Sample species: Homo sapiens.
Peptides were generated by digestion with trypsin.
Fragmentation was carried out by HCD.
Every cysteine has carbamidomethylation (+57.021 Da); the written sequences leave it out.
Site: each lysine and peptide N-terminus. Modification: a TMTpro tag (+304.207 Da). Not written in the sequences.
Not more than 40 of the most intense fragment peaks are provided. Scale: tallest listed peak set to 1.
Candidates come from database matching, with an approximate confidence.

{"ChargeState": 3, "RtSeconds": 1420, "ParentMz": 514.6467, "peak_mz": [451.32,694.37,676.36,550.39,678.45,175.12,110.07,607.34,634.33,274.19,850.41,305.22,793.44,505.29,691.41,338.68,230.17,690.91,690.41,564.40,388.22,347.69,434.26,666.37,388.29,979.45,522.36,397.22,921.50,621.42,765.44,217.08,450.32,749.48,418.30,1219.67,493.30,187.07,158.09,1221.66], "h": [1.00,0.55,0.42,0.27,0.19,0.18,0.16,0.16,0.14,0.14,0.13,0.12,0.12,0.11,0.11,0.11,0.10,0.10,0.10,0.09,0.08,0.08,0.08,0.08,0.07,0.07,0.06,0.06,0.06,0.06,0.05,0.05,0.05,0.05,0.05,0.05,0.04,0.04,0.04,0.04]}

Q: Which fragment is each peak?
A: 451.32 (y1); 694.37 (b5); 676.36 (b5-H2O); 550.39 (y2); 678.45 (y4); 607.34 (b4); 305.22 (cleaved tag); 793.44 (b6); 666.37 (a5); 921.50 (b8); 621.42 (y3); 765.44 (a6); 749.48 (y5); 493.30 (b2)

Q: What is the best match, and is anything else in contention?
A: STGGSVAGAVK [strong, 90%]

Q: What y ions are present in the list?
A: y1, y2, y3, y4 and y5.